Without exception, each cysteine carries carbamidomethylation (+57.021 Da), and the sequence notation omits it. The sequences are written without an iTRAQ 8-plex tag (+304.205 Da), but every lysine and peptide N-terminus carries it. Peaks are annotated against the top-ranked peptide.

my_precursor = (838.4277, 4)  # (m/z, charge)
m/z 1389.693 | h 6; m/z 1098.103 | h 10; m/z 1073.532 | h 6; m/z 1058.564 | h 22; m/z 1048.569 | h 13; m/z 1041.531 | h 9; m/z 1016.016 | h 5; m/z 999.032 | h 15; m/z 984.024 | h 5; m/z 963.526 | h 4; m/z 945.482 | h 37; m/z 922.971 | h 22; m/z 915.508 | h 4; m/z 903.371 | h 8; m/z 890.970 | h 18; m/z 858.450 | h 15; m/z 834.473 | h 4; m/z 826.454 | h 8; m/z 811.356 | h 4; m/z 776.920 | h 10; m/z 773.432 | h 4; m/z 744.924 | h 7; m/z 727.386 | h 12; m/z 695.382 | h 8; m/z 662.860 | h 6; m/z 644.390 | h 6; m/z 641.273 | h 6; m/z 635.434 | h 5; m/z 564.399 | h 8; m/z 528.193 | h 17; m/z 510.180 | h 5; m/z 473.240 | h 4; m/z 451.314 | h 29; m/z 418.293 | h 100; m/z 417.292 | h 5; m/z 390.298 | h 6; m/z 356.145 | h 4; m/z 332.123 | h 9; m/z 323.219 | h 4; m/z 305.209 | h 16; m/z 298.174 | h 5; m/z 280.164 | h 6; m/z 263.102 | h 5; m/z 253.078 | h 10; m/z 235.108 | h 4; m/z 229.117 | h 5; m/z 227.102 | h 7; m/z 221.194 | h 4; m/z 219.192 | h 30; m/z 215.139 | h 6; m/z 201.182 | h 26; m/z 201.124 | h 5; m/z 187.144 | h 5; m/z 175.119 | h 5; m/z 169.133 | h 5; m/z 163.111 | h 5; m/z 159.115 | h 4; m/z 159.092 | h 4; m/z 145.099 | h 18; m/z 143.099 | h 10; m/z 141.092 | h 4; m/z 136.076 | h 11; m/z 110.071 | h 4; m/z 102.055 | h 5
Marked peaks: 451.314 y1 | 564.399 y2 | 635.434 y3 | 662.860 y8^2 | 727.386 y9^2 | 776.920 y10^2 | 858.450 y11^2 | 922.971 y12^2 | 1016.016 y14^2 | 1073.532 y15^2 | 418.293 b1 | 644.390 b3 | 773.432 b4 | 945.482 b6 | 1058.564 b7 | 695.382 y9-64^2 | 826.454 y11-64^2 | 890.970 y12-64^2 | 984.024 y14-64^2 | 1041.531 y15-64^2 | 1389.693 b10-18 | 390.298 a1 | 201.124 DL-28 internal | 227.102 PE internal | 229.117 DL internal | 235.108 FD-28 internal | 263.102 FD internal | 356.145 PEE internal | 528.193 PEEGD internal | 641.273 PEEGDL internal | 102.055 imm. E | 136.076 imm. Y | 305.209 whole tag
Peptide call: LPEEGDLFDSVEYVEM[+15.9949]QREEALK - very high
Chemical formula: C133[13C]14H232N34[15N]2O50S
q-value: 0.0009
From protein: Putative E1b-55kD-associated protein (C7M84_014819, A0A3R7SMF4)
Residues: 710-732
Species: Penaeus vannamei
Measured neutral mass: 3349.682 Da
Residues whose order the peaks leave open: P2-E3, G5-D6, S10-V11, M16-E20

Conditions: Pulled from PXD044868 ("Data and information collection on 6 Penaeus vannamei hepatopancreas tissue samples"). The material is from Penaeus vannamei. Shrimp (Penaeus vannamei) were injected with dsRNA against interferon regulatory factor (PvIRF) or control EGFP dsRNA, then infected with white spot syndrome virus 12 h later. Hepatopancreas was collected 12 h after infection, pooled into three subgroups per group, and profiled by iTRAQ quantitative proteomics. Sample conditions: material: hepatopancreas; treatment: white spot syndrome virus infection; time: 12 h post infection. Enzyme: trypsin. The spectra were recorded on Q Exactive HF.